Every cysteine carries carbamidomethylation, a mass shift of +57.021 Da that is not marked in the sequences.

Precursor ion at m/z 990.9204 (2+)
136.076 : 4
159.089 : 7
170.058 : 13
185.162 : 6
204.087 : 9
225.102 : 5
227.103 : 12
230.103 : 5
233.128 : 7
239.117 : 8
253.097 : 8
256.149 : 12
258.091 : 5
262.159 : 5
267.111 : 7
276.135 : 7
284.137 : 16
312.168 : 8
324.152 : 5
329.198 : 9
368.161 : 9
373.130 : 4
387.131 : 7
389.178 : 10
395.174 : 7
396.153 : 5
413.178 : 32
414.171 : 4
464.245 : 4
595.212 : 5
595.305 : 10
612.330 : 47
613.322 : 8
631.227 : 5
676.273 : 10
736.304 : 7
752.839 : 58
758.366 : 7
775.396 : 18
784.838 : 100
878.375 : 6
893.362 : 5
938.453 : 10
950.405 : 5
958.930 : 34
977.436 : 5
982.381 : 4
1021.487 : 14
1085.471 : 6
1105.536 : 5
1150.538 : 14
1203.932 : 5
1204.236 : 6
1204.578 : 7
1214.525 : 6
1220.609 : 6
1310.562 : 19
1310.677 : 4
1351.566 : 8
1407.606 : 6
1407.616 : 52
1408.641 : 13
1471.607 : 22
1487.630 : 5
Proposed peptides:
  WPEPPCEM[Oxidation]YYPWGPR - 99%
Mods: oxidation on M8 | Formula: C93H121N21O24S2 | Calculated mass: 1979.8335 Da | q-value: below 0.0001 | Precursor neutral mass: 1979.826 Da
Ion assignments:
* 329.198 = y_3
* 612.330 = y_5
* 775.396 = y_6
* 938.453 = y_7
* 1085.471 = y_8
* 1214.525 = y_9
* 1471.607 = y_11
* 736.304 = y_11²⁺
* 784.838 = y_12²⁺
* 284.137 = b_2
* 413.178 = b_3
* 312.168 = y_3-NH3
* 595.305 = y_5-NH3
* 758.366 = y_6-NH3
* 1021.487 = y_8-CH4SO
* 1310.562 = y_10-CH4SO
* 1407.606 = y_11-CH4SO
* 752.839 = y_12-CH4SO²⁺
* 395.174 = b_3-H2O
* 159.089 = a_1
* 256.149 = a_2
* 227.103 = int PE
* 258.091 = int PC
* 324.152 = int PEP
* 387.131 = int PCE
* 136.076 = Y immonium

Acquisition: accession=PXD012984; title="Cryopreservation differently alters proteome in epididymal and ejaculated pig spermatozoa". The sample was taken from Sus scrofa domesticus. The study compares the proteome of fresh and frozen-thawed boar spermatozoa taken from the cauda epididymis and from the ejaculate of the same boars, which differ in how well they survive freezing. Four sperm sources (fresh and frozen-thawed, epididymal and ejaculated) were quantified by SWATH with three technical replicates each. The digestion used trypsin. Measurements were performed with TripleTOF 5600 as the instrument.